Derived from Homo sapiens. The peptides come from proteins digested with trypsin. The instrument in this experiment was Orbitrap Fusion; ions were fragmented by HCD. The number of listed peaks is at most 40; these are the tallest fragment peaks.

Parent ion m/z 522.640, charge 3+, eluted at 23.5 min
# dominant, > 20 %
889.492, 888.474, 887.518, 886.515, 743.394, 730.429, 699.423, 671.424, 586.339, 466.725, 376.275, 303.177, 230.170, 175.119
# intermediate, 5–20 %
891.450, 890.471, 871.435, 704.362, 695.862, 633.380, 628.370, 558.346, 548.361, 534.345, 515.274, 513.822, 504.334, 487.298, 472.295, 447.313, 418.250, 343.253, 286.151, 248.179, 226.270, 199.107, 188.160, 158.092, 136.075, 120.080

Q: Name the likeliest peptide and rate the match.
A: [TMT6plex]-TSPALHPEQK[TMT6plex]
Estimated confidence: 99%

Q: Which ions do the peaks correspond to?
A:
  230.17 tag ion
  376.28 y1
  418.25 b2
  504.33 y2
  558.35 a4
  586.34 b4
  633.38 y3
  671.42 a5
  699.42 b5
  730.43 y4

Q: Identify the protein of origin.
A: Activating signal cointegrator 1 complex subunit 2 (ASCC2, Q9H1I8), residues 23 to 32.

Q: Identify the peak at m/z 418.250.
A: The identity of the m/z 418.250 peak is b2: the first 2 residues (TS), charge 1+.